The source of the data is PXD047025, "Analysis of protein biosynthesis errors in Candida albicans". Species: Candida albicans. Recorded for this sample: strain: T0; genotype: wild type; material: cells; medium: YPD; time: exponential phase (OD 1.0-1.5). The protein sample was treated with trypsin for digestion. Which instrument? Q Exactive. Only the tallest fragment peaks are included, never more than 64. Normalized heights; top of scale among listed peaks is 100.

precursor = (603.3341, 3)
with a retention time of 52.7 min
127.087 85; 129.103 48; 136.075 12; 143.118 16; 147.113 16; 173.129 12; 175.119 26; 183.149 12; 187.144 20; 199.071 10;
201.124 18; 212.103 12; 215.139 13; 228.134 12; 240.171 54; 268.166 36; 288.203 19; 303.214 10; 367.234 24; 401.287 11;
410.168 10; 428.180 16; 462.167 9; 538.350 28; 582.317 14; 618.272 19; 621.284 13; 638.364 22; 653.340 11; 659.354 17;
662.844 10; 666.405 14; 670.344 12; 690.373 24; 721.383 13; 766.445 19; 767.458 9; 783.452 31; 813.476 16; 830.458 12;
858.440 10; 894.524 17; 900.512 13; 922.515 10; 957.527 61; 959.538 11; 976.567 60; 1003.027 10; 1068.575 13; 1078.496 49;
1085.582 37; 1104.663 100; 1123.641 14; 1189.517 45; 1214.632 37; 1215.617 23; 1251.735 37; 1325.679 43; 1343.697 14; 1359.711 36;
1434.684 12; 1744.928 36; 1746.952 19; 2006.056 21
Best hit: [+57.0215]-PLVVQEQGSFQHILR - likely
Neutral mass: 1806.980 Da
Peak annotations:
127.087 → a1
175.119 → y1
240.171 → a2
268.166 → b2
288.203 → y2
367.234 → b3
401.287 → y3
538.350 → y4
662.844 → y11-18^2
666.405 → y5
721.383 → y12^2
813.476 → y6
900.512 → y7
957.527 → y8
1085.582 → y9
1214.632 → y10